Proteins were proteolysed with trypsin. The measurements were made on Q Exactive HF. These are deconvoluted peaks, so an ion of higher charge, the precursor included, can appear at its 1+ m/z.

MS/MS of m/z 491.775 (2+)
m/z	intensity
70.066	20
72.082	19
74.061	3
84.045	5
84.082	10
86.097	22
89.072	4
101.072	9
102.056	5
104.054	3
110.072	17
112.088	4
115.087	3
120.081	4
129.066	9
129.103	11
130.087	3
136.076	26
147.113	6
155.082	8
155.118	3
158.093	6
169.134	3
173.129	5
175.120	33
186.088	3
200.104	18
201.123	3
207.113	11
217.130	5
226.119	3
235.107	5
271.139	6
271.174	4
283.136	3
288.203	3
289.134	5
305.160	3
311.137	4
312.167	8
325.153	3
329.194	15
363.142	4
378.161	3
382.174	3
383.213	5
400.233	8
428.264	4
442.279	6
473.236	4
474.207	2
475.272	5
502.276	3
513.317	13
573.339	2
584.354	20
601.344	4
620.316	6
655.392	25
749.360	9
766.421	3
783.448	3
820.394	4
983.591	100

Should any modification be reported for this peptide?
Negative.

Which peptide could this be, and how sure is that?
GAAQAAALPGR - 99%

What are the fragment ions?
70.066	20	immonium P
72.082	19	?
74.061	3	?
84.045	5	immonium Q-NH3
84.082	10	?
86.097	22	immonium L/I
89.072	4	?
101.072	9	a(2)
102.056	5	?
104.054	3	?
110.072	17	?
112.088	4	immonium R-NH3
115.087	3	?
120.081	4	?
129.066	9	b(2)
129.103	11	?
130.087	3	?
136.076	26	?
147.113	6	?
155.082	8	?
155.118	3	?
158.093	6	y(1)-NH3
169.134	3	?
173.129	5	?
175.120	33	y(1)
186.088	3	?
200.104	18	b(3)
201.123	3	?
207.113	11	?
217.130	5	?
226.119	3	?
235.107	5	?
271.139	6	int AAQ
271.174	4	?
283.136	3	?
288.203	3	?
289.134	5	?
305.160	3	?
311.137	4	b(4)-NH3
312.167	8	y(3)-NH3
325.153	3	?
329.194	15	y(3)
363.142	4	?
378.161	3	?
382.174	3	b(5)-NH3
383.213	5	?
400.233	8	?
428.264	4	?
442.279	6	y(4)
473.236	4	?
474.207	2	?
475.272	5	?
502.276	3	?
513.317	13	y(5)
573.339	2	?
584.354	20	y(6)
601.344	4	?
620.316	6	?
655.392	25	y(7)
749.360	9	?
766.421	3	y(8)-NH3
783.448	3	y(8)
820.394	4	?
983.591	100	?

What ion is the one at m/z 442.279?
It is y(4) at m/z 442.279: the last 4 residues (LPGR), charge 1+.

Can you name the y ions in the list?
y1, y3, y4, y5, y6, y7 and y8.